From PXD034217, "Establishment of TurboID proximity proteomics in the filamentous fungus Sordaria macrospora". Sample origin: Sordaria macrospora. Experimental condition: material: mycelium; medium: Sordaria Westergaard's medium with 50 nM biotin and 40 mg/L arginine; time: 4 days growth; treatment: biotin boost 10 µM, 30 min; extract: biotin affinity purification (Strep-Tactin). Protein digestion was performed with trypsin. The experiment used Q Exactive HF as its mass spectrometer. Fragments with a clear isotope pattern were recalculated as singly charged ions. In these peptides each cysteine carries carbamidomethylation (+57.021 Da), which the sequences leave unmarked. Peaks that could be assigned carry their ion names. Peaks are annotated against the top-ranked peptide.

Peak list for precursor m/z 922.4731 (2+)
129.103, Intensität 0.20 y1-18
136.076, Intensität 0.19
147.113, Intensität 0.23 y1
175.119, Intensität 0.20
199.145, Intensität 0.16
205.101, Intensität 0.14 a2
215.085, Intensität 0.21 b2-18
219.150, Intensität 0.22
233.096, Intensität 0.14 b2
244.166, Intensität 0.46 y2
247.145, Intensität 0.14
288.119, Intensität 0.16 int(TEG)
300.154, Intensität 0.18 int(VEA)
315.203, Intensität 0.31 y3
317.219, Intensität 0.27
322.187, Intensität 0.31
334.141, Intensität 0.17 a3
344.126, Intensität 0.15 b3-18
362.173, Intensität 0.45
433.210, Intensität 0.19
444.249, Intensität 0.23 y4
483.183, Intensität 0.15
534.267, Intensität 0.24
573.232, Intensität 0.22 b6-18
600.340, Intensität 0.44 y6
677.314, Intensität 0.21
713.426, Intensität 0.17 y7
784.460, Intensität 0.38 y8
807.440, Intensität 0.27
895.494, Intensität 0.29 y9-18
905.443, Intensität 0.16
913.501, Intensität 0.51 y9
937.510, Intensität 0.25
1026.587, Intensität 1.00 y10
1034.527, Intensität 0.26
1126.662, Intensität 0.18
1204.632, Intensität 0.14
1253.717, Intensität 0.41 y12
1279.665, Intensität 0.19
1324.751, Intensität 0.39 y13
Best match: MTEGTAQVLEALGVEAPK
Est. probability: 99%
Modified residues: none | Calculated mass: 1842.9397 Da | Precursor mass error: -4.4 ppm | Matched intensity: 61% | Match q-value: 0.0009 | Organism: Sordaria macrospora | Neutral mass: 1842.932 Da | Residues the ladder does not order: M1-T2, E3-T5, Q7-V8, G13-V14